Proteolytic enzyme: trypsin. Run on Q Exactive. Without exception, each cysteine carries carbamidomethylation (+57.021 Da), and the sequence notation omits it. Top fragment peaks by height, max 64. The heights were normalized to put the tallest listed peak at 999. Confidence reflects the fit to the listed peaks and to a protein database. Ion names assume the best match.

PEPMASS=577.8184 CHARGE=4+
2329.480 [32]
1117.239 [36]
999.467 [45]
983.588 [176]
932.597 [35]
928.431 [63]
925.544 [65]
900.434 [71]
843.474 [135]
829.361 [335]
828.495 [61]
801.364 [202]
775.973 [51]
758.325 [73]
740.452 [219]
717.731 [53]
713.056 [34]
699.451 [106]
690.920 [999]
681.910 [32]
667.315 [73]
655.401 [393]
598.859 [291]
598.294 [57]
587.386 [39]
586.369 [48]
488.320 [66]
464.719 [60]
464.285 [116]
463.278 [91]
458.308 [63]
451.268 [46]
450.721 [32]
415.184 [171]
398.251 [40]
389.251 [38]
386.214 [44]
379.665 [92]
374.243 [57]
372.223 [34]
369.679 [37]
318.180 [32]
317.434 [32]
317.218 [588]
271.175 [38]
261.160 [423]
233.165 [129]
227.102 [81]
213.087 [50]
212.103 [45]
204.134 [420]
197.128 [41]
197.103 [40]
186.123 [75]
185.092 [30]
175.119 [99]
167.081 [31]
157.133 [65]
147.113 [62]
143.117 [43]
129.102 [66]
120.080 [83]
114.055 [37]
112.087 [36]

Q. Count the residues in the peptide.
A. 22 residues long.

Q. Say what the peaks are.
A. {"175.12": "y1", "389.25": "y3", "488.32": "y4", "587.39": "y5", "983.59": "y9", "598.86": "y11++", "655.40": "y12++", "690.92": "y13++", "740.45": "y14++", "775.97": "y15++", "386.21": "b4", "598.29": "b6", "758.33": "b7", "379.67": "b7++", "829.36": "b8", "415.18": "b8++", "928.43": "b9", "464.72": "b9++", "999.47": "b10", "271.18": "y2-NH3", "372.22": "y3-NH3", "186.12": "y3-H2O++", "681.91": "y13-H2O++", "212.10": "b3-H2O", "801.36": "a8", "900.43": "a9", "185.09": "internal PD-CO", "213.09": "internal PD", "398.25": "internal AIGR", "112.09": "immonium R-NH3"}

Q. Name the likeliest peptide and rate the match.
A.
* GTARPDCAVAIGRPLGEVVTLR [very high, 99%]

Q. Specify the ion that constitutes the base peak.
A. The m/z 690.920 peak is y13++, meaning the last 13 residues (AIGRPLGEVVTLR), charge 2+.